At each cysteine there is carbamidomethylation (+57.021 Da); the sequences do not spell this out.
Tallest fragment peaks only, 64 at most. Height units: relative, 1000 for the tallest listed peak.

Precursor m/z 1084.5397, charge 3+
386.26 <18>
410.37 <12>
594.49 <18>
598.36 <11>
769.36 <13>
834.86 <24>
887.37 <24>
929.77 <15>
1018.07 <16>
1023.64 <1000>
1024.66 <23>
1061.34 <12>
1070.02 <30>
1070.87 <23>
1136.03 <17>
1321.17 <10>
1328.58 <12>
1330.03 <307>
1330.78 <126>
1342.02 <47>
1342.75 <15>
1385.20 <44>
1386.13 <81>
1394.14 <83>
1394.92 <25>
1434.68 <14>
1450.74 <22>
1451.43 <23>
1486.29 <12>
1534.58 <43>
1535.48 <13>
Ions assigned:
594.49: b6
834.86: y14^2
1023.64: y27^3
1070.02: y19^2
1330.03: y23^2
1394.14: y24^2
1534.58: y27^2
Shortlist:
* AIPAIQPYQMPTASDMPQNKVSWVPDPNR, probability 90%
Modifications: none | Monoisotopic mass: 3250.5903 Da | Mass error: +2.1 ppm | Bonds covered: 5 of 28 | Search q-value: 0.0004 | Observed mass: 3250.597 Da | Residues whose order the peaks leave open: A1-I2, P3-I5, P7-M10, P11-D15, M16-R29

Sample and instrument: Organism: Bacillus subtilis subsp. subtilis str. 168. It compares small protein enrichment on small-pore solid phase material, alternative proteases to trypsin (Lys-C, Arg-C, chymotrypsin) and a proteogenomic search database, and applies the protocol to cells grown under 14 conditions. Recorded for this sample: strain: 168 trp+; material: cells (intracellular proteins); extract: Arg-C digest; method: LTQ Orbitrap Elite, CID. Enzymatic digestion was performed using trypsin. Note that fragmentation was by CID. Expect fragment mass errors of up to 0.5 m/z.